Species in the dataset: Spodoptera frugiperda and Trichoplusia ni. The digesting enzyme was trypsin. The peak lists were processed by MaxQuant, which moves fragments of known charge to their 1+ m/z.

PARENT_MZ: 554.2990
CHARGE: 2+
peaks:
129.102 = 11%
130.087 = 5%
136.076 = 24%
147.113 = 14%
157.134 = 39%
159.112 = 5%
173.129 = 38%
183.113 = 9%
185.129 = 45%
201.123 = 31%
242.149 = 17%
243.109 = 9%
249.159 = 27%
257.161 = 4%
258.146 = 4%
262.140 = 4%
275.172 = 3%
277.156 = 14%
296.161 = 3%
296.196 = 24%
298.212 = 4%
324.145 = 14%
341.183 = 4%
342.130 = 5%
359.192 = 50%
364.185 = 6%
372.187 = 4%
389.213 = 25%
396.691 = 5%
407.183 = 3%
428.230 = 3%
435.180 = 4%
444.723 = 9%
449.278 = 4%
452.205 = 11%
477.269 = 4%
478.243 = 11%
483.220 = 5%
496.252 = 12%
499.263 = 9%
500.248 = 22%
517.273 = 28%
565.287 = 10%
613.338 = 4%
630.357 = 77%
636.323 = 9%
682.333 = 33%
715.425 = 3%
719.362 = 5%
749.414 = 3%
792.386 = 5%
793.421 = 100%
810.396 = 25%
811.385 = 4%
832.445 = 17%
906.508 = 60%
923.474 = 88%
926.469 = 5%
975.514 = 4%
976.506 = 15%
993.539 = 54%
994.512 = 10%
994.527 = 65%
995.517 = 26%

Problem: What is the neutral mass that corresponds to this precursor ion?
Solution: 1106.583 Da, the result of (m/z minus 1.00728) times 2.

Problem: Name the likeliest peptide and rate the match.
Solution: LALQWHPDK
P(correct): 99%

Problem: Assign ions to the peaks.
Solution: y7 (923.474), y3 (359.192), b2 (185.129), a2 (157.134), y5 (682.333), y6 (810.396), y8-H2O (976.506), y1 (147.113), y4 (496.252), int QWH (452.205), y1-H2O (129.102), y4-H2O (478.243), y8 (994.512), int LQWH (565.287), int ALQW (499.263), y1-NH3 (130.087), y6-H2O²⁺ (396.691), y6-H2O (792.386), y3-H2O (341.183), b3 (298.212), y2 (262.140), b6 (749.414), int LQW (428.230)